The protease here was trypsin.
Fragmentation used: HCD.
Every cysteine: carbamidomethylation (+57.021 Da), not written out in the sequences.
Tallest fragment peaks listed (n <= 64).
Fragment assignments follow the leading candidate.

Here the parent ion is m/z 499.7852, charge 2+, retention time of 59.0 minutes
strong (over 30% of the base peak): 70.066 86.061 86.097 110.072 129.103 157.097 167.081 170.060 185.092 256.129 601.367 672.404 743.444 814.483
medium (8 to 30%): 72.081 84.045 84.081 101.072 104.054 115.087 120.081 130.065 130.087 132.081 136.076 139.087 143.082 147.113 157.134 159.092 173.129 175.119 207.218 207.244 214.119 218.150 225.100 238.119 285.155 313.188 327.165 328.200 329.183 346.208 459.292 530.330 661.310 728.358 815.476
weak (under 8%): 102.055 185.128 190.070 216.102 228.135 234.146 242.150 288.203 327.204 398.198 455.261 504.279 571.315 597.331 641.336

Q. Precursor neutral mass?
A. 997.556 Da, from (m/z − 1.00728) × 2.

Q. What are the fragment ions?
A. immonium Q-NH3 84.045 | immonium K-NH3 84.081 | a1+ 86.061 | immonium L/I 86.097 | immonium Q 101.072 | internal AA-CO 115.087 | y1-H2O+ 129.103 | y1-NH3+ 130.087 | internal AA 143.082 | y1+ 147.113 | a2+ 157.097 | internal AL-CO 157.134 | b2-H2O+ 167.081 | b2+ 185.092 | internal AL 185.128 | internal AAA 214.119 | y2+ 218.150 | a3+ 228.135 | b3-H2O+ 238.119 | internal LQ 242.150 | b3+ 256.129 | internal AAAA 285.155 | internal ALQ 313.188 | b4+ 327.165 | internal AAAL 327.204 | y3-H2O+ 328.200 | y3-NH3+ 329.183 | y3+ 346.208 | y4+ 459.292 | y5+ 530.330 | y6+ 601.367 | y7+ 672.404 | y8+ 743.444 | y9+ 814.483

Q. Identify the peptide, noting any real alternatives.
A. (+42.01)-AAAAAAALQAK [99%]